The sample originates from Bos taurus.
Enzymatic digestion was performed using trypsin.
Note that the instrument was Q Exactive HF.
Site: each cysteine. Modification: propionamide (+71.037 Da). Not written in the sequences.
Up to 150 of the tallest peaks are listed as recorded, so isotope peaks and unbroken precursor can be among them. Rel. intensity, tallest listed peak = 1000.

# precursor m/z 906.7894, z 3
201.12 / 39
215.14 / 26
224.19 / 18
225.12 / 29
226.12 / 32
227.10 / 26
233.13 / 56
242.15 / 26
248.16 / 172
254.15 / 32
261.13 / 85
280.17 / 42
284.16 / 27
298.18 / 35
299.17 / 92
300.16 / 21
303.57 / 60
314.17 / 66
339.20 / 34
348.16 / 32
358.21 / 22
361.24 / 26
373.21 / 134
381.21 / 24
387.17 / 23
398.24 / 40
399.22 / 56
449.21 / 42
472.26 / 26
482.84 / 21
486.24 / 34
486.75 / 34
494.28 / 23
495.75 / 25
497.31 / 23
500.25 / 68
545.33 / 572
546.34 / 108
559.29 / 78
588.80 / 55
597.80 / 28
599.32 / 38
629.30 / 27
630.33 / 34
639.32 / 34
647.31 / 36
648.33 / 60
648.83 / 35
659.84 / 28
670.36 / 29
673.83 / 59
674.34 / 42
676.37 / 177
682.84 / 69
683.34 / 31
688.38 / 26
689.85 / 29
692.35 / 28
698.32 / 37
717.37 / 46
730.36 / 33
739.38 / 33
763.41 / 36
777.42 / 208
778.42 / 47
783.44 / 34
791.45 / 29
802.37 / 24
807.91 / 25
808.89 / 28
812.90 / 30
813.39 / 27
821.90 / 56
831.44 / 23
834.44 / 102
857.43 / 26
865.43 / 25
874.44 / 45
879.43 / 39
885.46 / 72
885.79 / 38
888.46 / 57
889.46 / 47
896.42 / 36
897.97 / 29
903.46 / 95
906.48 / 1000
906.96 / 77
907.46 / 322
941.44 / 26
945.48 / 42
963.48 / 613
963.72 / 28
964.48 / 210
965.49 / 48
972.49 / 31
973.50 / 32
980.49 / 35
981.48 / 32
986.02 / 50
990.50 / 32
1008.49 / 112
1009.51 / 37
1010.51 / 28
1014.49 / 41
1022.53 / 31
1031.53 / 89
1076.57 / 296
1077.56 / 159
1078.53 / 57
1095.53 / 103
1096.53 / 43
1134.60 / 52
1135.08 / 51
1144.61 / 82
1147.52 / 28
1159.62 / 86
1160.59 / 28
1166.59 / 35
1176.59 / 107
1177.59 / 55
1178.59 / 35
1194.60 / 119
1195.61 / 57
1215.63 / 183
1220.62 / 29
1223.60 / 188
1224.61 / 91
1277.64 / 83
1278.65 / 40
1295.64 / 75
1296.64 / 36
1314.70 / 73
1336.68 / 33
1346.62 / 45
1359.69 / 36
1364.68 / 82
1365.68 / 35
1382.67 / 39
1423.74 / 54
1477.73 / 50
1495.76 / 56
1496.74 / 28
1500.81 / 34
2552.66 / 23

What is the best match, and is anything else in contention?
GLQVVEHACSVTSLM[+15.9949]LGETMPSITK, almost certain, 99%

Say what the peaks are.
y9 at 963.48, y5 at 545.33, y10 at 1076.57, y9 13C at 964.48, y7 at 777.42, y11 at 1223.60, y6 at 676.37, y2 at 248.16, b7-H2O^2 at 373.21, b11 at 1194.60, b9 at 1008.49, y5 13C at 546.34, b11-H2O at 1176.59, b10 at 1095.53, b8 at 834.44, b3 at 299.17, internal-LM[+15.9949] at 261.13, b12-H2O at 1277.64, b13-H2O at 1364.68, b12 at 1295.64, parent-CH4SO^3 at 885.46, b13-H2O^2 at 682.84, b12^2 at 648.33, y8-H2O at 888.46, b11 13C at 1195.61, b14 at 1495.76, b15^2 at 821.90, internal-PSIT at 399.22, internal-LM[+15.9949]-CO at 233.13, b11-H2O 13C at 1177.59, b11-H2O^2 at 588.80, y13 at 1423.74, b14-H2O at 1477.73, y9 13C2 at 965.49, y7 13C at 778.42, y8-H2O 13C at 889.46, b10 13C at 1096.53, internal-TSLM[+15.9949] at 449.21, internal-PSI-H2O at 280.17, y9-H2O at 945.48, b4 at 398.24, b12-H2O 13C at 1278.65, b13 at 1382.67, internal-VT at 201.12, parent-CH4SO^3 13C at 885.79, b7 at 763.41, b12 13C at 1296.64, b13-H2O 13C at 1365.68, internal-PSI at 298.18, b12^2 13C at 648.83, b11-H2O 13C2 at 1178.59, b12-H2O^2 at 639.32, y12 at 1336.68, b14-H2O^2 at 739.38, internal-SLM[+15.9949] at 348.16, b15-H2O^2 at 812.90, y12-H2O^2 at 659.84, b11^2 at 597.80, b15-NH3^2 at 813.39, internal-LQ at 242.15, internal-IT at 215.14, y3 at 361.24, b9-H2O^2 at 495.75, b4-NH3 at 381.21, b5 at 497.31, internal-LGE at 300.16
Probably mixed in: LAEWVAIQSVSAWPEK (2+), giving b3 at 314.17, b4 at 500.25, y4 at 559.29, b5 at 599.32, y5 at 630.33, b6 at 670.36, b7 at 783.44, y8 at 903.46, y10 at 1144.61, y11 at 1215.63, y12 at 1314.70